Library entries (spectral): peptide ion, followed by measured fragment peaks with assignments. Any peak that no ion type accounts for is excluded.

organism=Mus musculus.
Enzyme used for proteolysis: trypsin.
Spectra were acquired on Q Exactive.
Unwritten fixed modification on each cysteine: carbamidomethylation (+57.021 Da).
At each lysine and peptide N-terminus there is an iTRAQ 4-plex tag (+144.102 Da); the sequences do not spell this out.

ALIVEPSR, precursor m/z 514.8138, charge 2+
mz[145.108]=72 [tag ion]
mz[158.092]=16 [y1-NH3]
mz[175.119]=60 [y1]
mz[185.092]=8 [int PS]
mz[188.151]=25 [a1]
mz[216.146]=45 [b1]
mz[245.124]=9 [y2-NH3]
mz[301.235]=11 [a2]
mz[329.230]=63 [b2]
mz[341.193]=7 [y3-H2O]
mz[342.177]=58 [y3-NH3]
mz[359.203]=100 [y3]
mz[414.320]=17 [a3]
mz[442.314]=56 [b3]
mz[488.247]=25 [y4]
mz[541.383]=23 [b4]
mz[587.315]=76 [y5]
mz[670.427]=18 [b5]
mz[700.399]=64 [y6]
mz[813.483]=86 [y7]
Confidence: 99%

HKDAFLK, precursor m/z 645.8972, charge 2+
mz[110.071]=21 [imm(H)]
mz[145.108]=31 [tag ion]
mz[282.168]=7 [b1]
mz[291.215]=100 [y1]
mz[370.716]=5 [b4²⁺]
mz[388.231]=11 [int KD]
mz[404.299]=34 [y2]
mz[444.254]=5 [b5²⁺]
mz[459.269]=5 [int KDA]
mz[505.318]=29 [y6²⁺]
mz[551.368]=19 [y3]
mz[554.366]=11 [b2]
mz[606.340]=10 [int KDAF]
mz[622.405]=50 [y4]
mz[669.392]=48 [b3]
mz[719.423]=10 [y5-H2O]
mz[737.432]=35 [y5]
mz[740.431]=20 [b4]
mz[859.507]=13 [a5]
mz[887.497]=32 [b5]
mz[972.583]=5 [a6]
mz[1000.585]=13 [b6]
mz[1009.628]=32 [y6]
Confidence: 99%

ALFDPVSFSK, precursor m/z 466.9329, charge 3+
mz[120.081]=24 [imm(F)]
mz[145.109]=13 [tag ion]
mz[216.146]=14 [b1]
mz[291.215]=26 [y1]
mz[329.231]=16 [b2]
mz[378.247]=50 [y2]
mz[448.304]=11 [a3]
mz[476.299]=17 [b3]
mz[525.316]=14 [y3]
mz[591.326]=100 [b4]
mz[612.348]=47 [y4]
mz[688.380]=7 [b5]
Confidence: 99%

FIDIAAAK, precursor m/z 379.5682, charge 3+
mz[120.081]=7 [imm(F)]
mz[143.081]=4 [int AA]
mz[145.108]=24 [tag ion]
mz[264.182]=6 [a1]
mz[274.188]=1 [y1-NH3]
mz[291.215]=53 [y1]
mz[292.177]=23 [b1]
mz[362.252]=46 [y2]
mz[377.267]=2 [a2]
mz[405.261]=11 [b2]
mz[433.289]=27 [y3]
mz[504.326]=6 [y4]
mz[520.289]=100 [b3]
mz[605.379]=3 [a4]
mz[633.373]=6 [b4]
mz[704.408]=2 [b5]
Confidence: 99%